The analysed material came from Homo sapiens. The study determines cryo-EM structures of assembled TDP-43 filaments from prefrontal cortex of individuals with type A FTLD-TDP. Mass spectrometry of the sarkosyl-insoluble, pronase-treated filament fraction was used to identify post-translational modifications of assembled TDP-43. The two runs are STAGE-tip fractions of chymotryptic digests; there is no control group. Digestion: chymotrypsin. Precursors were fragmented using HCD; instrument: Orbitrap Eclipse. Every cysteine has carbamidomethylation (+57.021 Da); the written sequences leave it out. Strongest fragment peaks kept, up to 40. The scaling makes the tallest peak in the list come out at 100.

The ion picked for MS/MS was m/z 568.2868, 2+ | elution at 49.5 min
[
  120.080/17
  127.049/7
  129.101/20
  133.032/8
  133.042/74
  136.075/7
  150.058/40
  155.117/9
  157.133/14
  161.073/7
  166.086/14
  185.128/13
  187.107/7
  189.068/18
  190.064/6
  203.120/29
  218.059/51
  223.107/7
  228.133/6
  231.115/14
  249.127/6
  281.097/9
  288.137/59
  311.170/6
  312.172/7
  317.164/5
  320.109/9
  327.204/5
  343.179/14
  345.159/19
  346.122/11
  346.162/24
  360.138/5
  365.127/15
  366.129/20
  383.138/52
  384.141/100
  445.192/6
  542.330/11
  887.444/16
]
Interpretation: SKNLVTEDVM
Estimated confidence: 0.75
Alternatives: something else (prob. 0.25)
Precursor neutral mass: 1134.559 Da
Assignments:
m/z 150.06: y1
m/z 249.13: y2
m/z 542.33: b5
m/z 887.44: b8
m/z 231.12: y2-H2O
m/z 312.17: b3-H2O